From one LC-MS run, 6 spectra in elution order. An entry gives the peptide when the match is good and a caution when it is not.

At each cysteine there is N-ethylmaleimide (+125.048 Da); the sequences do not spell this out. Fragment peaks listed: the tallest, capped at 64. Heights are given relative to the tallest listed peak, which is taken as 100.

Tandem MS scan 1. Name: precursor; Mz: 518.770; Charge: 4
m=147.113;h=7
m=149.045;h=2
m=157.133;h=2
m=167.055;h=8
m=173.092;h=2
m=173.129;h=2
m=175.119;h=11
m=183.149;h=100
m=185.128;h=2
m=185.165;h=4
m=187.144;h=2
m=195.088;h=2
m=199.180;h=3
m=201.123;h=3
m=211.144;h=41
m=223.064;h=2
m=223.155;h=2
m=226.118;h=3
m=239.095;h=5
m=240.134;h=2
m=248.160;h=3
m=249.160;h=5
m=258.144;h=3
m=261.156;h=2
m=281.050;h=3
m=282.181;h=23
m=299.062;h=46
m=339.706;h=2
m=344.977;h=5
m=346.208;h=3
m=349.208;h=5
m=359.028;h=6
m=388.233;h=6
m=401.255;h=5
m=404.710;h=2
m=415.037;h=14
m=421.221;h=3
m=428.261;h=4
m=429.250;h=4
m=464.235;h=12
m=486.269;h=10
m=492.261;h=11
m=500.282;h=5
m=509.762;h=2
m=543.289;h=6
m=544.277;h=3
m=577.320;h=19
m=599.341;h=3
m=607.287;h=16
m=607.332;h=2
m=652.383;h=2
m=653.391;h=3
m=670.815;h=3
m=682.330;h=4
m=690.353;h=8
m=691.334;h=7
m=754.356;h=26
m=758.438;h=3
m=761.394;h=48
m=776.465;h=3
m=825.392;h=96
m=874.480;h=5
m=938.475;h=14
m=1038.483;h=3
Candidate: KILEDM(ox)YEKQSLLDTTK as its M+1 isotope (strong)
Formula: C90H151N21O32S; Monoisotopic mass: 2070.0555 Da; Bonds covered: 8 of 16; Protein match: Short stop, isoform H (shot, A1Z9J3); Species: Drosophila melanogaster
Matched peaks: 147.113 is y1+, 248.160 is y2+, 349.208 is y3+, 464.235 is y4+, 577.320 is y5+, 599.341 is b5+, 682.330 is b11-H2O++, 691.334 is b11++, 1038.483 is b8+

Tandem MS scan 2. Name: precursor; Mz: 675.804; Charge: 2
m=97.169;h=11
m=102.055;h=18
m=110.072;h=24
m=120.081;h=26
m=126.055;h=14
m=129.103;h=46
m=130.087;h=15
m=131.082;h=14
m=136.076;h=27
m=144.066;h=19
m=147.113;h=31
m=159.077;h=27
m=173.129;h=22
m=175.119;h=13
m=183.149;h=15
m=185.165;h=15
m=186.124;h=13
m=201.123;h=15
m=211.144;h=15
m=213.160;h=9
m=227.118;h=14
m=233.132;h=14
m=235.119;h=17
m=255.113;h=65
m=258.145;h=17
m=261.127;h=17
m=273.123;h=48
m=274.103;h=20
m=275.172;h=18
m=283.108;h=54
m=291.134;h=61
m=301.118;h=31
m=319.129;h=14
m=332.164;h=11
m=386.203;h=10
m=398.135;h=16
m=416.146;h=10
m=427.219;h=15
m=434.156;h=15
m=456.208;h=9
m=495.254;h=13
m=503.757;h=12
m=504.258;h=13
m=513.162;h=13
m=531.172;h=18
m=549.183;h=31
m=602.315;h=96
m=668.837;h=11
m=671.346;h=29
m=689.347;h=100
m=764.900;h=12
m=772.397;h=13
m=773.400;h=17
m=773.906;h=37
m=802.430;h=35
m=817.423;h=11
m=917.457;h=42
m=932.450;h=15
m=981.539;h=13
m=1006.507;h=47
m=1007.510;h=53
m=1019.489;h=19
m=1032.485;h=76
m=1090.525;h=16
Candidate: (ac)-EFDDLSPTEQK (moderate)
Matched peaks: 102.055 is imm E, 120.081 is imm F, 129.103 is y1-H2O+, 130.087 is y1-NH3+, 144.066 is a1+, 147.113 is y1+, 173.129 is internal-LS-CO, 201.123 is internal-LS, 258.145 is y2-NH3+, 275.172 is y2+, 291.134 is a2+, 301.118 is b2-H2O+, 319.129 is b2+, 386.203 is y3-H2O+, 416.146 is b3-H2O+, 434.156 is b3+, 456.208 is internal-PTEQ, 531.172 is b4-H2O+, 549.183 is b4+, 602.315 is y5+, 689.347 is y6+, 802.430 is y7+, 917.457 is y8+, 1032.485 is y9+

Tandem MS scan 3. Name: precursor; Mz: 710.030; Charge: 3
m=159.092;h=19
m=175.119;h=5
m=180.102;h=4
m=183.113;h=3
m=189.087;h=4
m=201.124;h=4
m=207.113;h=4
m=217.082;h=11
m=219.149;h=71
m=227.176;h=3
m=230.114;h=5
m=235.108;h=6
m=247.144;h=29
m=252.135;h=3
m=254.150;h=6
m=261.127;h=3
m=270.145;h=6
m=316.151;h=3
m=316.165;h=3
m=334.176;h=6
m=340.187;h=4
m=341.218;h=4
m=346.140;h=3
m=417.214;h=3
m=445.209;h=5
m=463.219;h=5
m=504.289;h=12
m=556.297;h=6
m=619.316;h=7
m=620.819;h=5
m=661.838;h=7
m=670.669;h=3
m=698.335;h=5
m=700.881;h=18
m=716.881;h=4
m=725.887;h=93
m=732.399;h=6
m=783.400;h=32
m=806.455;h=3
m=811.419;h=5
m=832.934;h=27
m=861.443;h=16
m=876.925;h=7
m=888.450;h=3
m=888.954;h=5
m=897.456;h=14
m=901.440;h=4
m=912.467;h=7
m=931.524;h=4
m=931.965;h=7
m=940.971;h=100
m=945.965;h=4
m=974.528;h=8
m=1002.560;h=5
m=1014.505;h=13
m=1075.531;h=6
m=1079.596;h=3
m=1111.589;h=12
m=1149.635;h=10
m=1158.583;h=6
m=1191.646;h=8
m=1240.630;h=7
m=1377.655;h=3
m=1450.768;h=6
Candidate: VFSEVDPIEHIEIDNSRK as its M+1 isotope (very strong)
Formula: C93H147N25O32; Monoisotopic mass: 2126.0644 Da; Bonds covered: 13 of 17; Protein match: Nuclear pore complex protein Nup154 (Nup154, Q9V463); Species: Drosophila melanogaster
Matched peaks: 189.087 is internal-SE-CO, 207.113 is internal-FS-CO, 217.082 is internal-SE, 219.149 is a2+, 235.108 is internal-FS, 247.144 is b2+, 316.151 is internal-SEV, 316.165 is b3-H2O+, 334.176 is b3+, 340.187 is internal-PIE, 445.209 is b4-H2O+, 463.219 is b4+, 504.289 is y4+, 556.297 is y9++, 619.316 is y5+, 620.819 is y10++, 716.881 is y12-H2O++, 725.887 is y12++, 732.399 is y6+, 783.400 is y13++, 832.934 is y14++, 861.443 is y7+, 888.450 is y15-H2O++, 888.954 is y15-H2O++ isotope, 897.456 is y15++, 931.965 is y16-H2O++, 940.971 is y16++, 974.528 is y8+, 1014.505 is y17++, 1111.589 is y9+, 1240.630 is y10+, 1450.768 is y12+

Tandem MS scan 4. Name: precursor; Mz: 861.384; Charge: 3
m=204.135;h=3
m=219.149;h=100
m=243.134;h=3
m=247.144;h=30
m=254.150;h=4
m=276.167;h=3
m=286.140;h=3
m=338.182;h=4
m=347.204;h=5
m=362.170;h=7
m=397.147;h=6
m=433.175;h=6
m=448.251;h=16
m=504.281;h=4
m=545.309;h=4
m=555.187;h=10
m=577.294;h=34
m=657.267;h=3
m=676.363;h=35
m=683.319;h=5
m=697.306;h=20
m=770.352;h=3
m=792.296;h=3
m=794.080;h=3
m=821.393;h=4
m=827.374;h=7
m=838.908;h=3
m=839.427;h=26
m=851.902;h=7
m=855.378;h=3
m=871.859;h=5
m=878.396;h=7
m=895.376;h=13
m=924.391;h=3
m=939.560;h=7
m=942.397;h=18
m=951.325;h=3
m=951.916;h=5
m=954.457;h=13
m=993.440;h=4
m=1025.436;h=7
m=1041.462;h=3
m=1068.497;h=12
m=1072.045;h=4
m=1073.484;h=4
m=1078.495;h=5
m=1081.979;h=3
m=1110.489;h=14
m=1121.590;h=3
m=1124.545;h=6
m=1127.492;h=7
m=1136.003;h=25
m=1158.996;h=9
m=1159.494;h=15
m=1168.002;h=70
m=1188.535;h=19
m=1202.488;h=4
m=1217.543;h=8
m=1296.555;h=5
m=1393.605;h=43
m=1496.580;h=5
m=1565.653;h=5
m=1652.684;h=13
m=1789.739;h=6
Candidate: FVDGLM(ox)IHSGDPCNDYVETATR as its M+1 isotope (very strong)
Formula: C110H165N29O39S2; Monoisotopic mass: 2580.1261 Da; Bonds covered: 19 of 21
Matched peaks: 219.149 is a2+, 247.144 is b2+, 276.167 is y2+, 286.140 is internal-DGL, 338.182 is internal-IHS, 347.204 is y3+, 362.170 is b3+, 397.147 is internal-HSGD, 433.175 is internal-DGLM(ox), 448.251 is y4+, 555.187 is internal-DPCN, 577.294 is y5+, 676.363 is y6+, 697.306 is y11++, 839.427 is y7+, 855.378 is precursor-NH3+++, 871.859 is b15++, 895.376 is y15++, 951.916 is y16++, 954.457 is y8+, 993.440 is y17-CH4SO++, 1025.436 is y17++, 1068.497 is y9+, 1078.495 is y19-CH4SO++, 1081.979 is y18++, 1110.489 is y19++, 1136.003 is y20-CH4SO++, 1158.996 is y20-H2O++, 1159.494 is y20-NH3++, 1168.002 is y20++, 1188.535 is b11+, 1217.543 is y21++, 1296.555 is y10+, 1393.605 is y11+, 1565.653 is y13+, 1652.684 is y14+, 1789.739 is y15+

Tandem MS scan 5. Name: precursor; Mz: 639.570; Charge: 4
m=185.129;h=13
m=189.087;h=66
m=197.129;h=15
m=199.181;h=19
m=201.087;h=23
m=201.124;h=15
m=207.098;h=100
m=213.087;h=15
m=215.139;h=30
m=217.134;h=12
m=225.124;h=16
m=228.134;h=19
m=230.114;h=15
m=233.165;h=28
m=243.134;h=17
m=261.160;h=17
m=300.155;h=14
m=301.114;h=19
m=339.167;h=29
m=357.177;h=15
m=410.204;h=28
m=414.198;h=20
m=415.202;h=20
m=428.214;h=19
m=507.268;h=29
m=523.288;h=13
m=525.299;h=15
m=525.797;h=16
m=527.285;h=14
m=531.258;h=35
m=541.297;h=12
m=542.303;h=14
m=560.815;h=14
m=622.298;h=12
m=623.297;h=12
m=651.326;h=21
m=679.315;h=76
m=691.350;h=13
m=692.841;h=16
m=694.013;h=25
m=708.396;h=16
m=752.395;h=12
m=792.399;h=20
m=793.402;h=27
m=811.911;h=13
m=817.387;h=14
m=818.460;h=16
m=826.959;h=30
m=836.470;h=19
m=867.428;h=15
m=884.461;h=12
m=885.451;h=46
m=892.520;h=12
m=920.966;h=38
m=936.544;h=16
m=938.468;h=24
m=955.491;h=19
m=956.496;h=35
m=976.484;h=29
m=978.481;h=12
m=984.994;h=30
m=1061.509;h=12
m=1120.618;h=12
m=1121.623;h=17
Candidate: GVAETQQAFELHFTKELETYGR as its M+1 isotope (strong)
Formula: C114H172N30O37; Monoisotopic mass: 2553.2500 Da; Bonds covered: 7 of 21; Protein match: Spermathreecae, isoform F (sp3, Q0KI33); Species: Drosophila melanogaster
Matched peaks: 228.134 is b3+, 300.155 is internal-VAE, 339.167 is b4-H2O+, 357.177 is b4+, 811.911 is y13++, 867.428 is y7+, 885.451 is y14++, 920.966 is y15++, 956.496 is b17-H2O++, 976.484 is y16-NH3++, 978.481 is y8-NH3+, 984.994 is y16++

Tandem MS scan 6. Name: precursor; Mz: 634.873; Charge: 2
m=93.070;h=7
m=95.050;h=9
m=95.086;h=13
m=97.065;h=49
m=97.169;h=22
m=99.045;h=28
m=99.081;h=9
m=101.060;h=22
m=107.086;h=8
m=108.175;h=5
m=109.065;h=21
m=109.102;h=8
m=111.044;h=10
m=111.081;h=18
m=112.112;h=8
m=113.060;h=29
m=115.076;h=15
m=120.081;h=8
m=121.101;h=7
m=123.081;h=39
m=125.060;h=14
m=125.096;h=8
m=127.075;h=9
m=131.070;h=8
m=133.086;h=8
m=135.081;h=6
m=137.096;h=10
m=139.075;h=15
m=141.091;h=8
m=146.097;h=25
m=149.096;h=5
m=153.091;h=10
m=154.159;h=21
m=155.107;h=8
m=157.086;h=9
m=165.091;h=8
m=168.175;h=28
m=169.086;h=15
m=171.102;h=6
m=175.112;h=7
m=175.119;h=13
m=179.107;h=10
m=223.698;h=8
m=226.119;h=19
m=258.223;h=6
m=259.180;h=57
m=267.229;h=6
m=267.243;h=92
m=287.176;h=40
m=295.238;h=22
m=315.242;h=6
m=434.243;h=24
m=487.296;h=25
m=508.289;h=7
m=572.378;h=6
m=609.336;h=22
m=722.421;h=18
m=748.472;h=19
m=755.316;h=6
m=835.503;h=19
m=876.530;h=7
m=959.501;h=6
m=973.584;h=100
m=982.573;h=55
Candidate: (+26)-IFFLLTYLGR (moderate)
Matched peaks: 112.112 is a1+, 120.081 is imm F, 175.119 is y1+, 259.180 is a2+, 287.176 is b2+, 434.243 is b3+, 508.289 is y4+, 609.336 is y5+, 722.421 is y6+, 835.503 is y7+, 982.573 is y8+

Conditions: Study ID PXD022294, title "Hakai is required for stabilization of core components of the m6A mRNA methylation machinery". Sample origin: Drosophila melanogaster. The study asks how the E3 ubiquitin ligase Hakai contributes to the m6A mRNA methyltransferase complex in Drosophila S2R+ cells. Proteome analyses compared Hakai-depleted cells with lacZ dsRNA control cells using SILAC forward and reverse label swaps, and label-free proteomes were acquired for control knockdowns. Sample details: strain: S2R+; material: cells; genotype: control knockdown (lacZ dsRNA). Proteolysis was carried out with trypsin. Acquisition details: instrument Q Exactive Plus, fragmentation HCD.